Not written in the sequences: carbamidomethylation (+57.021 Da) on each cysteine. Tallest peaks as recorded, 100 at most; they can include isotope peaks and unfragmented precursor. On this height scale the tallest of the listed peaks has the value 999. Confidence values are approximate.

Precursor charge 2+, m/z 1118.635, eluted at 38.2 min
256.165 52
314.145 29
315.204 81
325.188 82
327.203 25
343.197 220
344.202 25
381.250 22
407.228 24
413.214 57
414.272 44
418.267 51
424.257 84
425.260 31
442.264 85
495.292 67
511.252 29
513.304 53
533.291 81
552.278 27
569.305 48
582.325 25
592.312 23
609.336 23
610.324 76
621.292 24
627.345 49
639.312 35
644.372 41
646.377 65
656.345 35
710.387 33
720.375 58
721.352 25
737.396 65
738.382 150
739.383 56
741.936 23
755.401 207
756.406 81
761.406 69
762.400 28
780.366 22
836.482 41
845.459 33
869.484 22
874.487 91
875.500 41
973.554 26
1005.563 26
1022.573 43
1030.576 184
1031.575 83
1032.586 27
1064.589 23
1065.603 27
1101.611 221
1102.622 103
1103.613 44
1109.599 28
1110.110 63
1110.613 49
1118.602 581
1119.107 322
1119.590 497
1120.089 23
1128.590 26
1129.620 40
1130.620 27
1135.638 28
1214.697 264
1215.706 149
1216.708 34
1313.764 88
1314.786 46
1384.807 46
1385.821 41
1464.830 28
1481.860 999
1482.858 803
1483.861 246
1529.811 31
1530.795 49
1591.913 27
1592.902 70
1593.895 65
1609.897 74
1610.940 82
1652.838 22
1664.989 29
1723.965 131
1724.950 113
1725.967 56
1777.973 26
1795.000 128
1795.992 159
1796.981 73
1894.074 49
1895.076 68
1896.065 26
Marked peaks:
- y(4), 418.27
- y(5) +D, 533.29
- y(6) +I, 646.38
- y(7) +D, 761.41
- y(8) +L, 874.49
- y(9) +V, 973.55
- y(10) +G, 1030.58
- y(11) +A, 1101.61
- y(12) +L, 1214.70
- y(13) +V, 1313.76
- y(14) +A, 1384.81
- y(15) +P, 1481.86
- y(16) +Q, 1609.90
- y(17) +N, 1723.97
- y(18) +A, 1795.00
- y(19) +V, 1894.07
- b(4), 343.20
- b(5) +V, 442.26
- b(6) +A, 513.30
- b(7) +N, 627.35
- b(8) +Q, 755.40
- b(11) +PAV, 1022.57
- b(12) +L, 1135.64
- y(15)-17, 1464.83
- y(16)-18, 1591.91
- y(16)-17, 1592.90
- y(18)-17, 1777.97
- b(4)-18, 325.19
- b(5)-18, 424.26
- b(6)-18, 495.29
- b(7)-18, 609.34
- b(7)-17, 610.32
- b(8)-18, 737.40
- b(8)-17, 738.38
- a(4), 315.20
- a(5), 414.27
- precursor-17(2+), 1110.11
- internal VGV, 256.17
- internal ANQ, 314.15
- internal GVVA, 327.20
- internal PAVL, 381.25
- internal VANQ, 413.21
- b(4) iso1, 344.20
- b(5)-18 iso1, 425.26
- b(8)-17 iso1, 739.38
- b(8) iso1, 756.41
- y(10) iso1, 1031.58
- y(10) iso2, 1032.59
- y(11) iso1, 1102.62
- precursor-17(2+) iso1, 1110.61
- y(12) iso1, 1215.71
- y(12) iso2, 1216.71
- y(14) iso1, 1385.82
- y(15) iso1, 1482.86
- y(15) iso2, 1483.86
- y(16)-17 iso1, 1593.90
- y(18) iso1, 1795.99
- y(18) iso2, 1796.98
- y(19) iso1, 1895.08
- y(19) iso2, 1896.07
Match: SVGVVANQPAVLAGVLDIDASIK 0.99
Modifications: none
Molecular formula: C99H170N26O32
Monoisotopic mass: 2235.2474 Da
Intensity explained: 70%
Cleavages seen: 16 of 22
Precursor neutral mass: 2235.255 Da

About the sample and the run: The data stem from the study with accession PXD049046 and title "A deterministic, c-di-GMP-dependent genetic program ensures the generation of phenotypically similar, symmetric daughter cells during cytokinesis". The sample derives from Myxococcus xanthus. Conditions of this sample: material: cells; treatment: biotin 100 µM and cephalexin 35 µg/ml; time: 4 h; medium: 1% CTT liquid medium; extract: streptavidin enrichment of biotinylated proteins, on-bead tryptic digest. Digested with trypsin. The instrument in this experiment was Orbitrap Exploris 480; ions were fragmented by HCD.